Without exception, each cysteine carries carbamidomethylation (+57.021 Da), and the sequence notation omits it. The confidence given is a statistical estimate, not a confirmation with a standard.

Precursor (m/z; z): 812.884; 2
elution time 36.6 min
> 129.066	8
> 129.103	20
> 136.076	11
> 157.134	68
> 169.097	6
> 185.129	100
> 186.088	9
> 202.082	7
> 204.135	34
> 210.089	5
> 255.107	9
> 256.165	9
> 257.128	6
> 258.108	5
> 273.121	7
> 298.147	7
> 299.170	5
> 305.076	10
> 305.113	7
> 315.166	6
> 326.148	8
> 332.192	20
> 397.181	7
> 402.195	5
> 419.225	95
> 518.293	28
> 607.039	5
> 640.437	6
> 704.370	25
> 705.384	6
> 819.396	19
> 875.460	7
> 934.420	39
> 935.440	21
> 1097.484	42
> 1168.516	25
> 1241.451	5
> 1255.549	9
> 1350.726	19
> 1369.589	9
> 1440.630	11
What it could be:
- LAAGGSAYDDWVSQGK [secure, 99%]
Modifications: none
Formula: C71H105N19O25
Theoretical neutral mass: 1623.7529 Da
Intensity explained: 80%
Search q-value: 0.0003
Precursor neutral mass: 1623.753 Da
Residues whose order the peaks leave open: L1-A2, G15-K16
Assignments: 185.129: b2+; 419.225: y4+; 157.134: a2+; 1097.484: y9+; 934.420: y8+; 204.135: y2+; 518.293: y5+; 1168.516: y10+; 704.370: y6+; 332.192: y3+; 129.103: y1-H2O+; 819.396: y7+; 1440.630: y14+; 136.076: imm Y; 1255.549: y11+; 186.088: internal-QG; 256.165: b3+; 1369.589: y13+; 129.066: internal-AG; 202.082: internal-GGS; 315.166: y3-NH3+; 402.195: y4-NH3+

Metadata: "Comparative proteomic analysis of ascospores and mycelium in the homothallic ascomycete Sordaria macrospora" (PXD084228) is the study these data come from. organism=Sordaria macrospora. Recorded for this sample: genotype: wild type; medium: SWG medium. The digest was prepared with trypsin. Note that the data were acquired on Q Exactive HF with HCD fragmentation.